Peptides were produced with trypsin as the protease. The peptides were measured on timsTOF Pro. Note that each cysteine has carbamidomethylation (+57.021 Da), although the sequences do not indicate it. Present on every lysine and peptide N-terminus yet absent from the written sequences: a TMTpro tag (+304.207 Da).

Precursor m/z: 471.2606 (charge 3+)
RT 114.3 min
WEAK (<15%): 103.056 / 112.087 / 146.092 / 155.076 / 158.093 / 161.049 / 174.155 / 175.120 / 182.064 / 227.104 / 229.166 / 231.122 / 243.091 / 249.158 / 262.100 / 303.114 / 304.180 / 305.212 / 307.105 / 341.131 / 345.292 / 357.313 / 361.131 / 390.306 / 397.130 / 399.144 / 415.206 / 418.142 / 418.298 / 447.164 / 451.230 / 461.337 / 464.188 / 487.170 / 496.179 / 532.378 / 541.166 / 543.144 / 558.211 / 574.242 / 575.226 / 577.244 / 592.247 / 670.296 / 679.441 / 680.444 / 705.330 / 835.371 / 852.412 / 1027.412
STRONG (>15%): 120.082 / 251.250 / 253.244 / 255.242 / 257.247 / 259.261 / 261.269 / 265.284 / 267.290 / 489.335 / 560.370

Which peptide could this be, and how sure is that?
IAAFLQCER 99%

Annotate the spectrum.
175.120: y1; 464.188: y3; 592.247: y4; 705.330: y5; 852.412: y6; 418.298: b1; 489.335: b2; 560.370: b3; 158.093: y1-NH3; 447.164: y3-NH3; 574.242: y4-H2O; 575.226: y4-NH3; 835.371: y6-NH3; 390.306: a1; 461.337: a2; 532.378: a3; 112.087: imm. R-NH3; 120.082: imm. F; 305.212: intact tag

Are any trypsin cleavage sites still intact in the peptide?
It has none.

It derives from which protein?
Glutathione S-transferase (Gstm3, G3ILF1), residues 200 to 208.

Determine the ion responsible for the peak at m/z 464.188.
The peak at m/z 464.188 comes from y3, that is, the last 3 residues (CER), charge 1+.

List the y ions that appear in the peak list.
y1, y3, y4, y5 and y6.